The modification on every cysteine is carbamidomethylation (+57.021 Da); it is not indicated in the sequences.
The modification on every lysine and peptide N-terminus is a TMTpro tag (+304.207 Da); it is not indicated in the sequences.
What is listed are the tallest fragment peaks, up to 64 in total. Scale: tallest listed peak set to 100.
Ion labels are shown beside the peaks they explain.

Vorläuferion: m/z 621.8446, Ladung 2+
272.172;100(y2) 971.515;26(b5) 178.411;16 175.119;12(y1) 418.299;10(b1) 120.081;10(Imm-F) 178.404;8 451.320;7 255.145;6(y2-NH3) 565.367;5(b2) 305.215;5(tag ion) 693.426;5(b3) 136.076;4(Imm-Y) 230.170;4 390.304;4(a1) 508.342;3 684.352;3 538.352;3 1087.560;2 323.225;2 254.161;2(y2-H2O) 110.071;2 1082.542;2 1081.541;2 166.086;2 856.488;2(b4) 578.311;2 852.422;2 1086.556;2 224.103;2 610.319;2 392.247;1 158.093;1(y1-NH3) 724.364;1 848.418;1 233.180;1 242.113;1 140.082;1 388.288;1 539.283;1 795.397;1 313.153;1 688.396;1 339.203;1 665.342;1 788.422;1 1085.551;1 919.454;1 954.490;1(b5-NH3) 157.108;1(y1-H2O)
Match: LFQYDPR
How sure: 0.98
Close rivals: none
Chemical formula: C52[13C]7H88N12[15N]2O15
Calculated mass: 1241.6729 Da
Mass error: +1.4 ppm
Share of listed intensity explained: 70%
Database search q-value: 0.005
Protein's organism: Homo sapiens

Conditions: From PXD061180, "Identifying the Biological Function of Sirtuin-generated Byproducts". Taxon: Homo sapiens. Recorded for this sample: strain: HCT116; material: cell lysate; extract: soluble fraction after 48-58 °C heat gradient; multiplexed treatments: water control, O-acetyl-ADP-ribose, ADP-ribose, nicotinamide, NAD, AMP (1 mM each). The sample was digested using trypsin. Instrument = Orbitrap Fusion Lumos; fragmentation = HCD.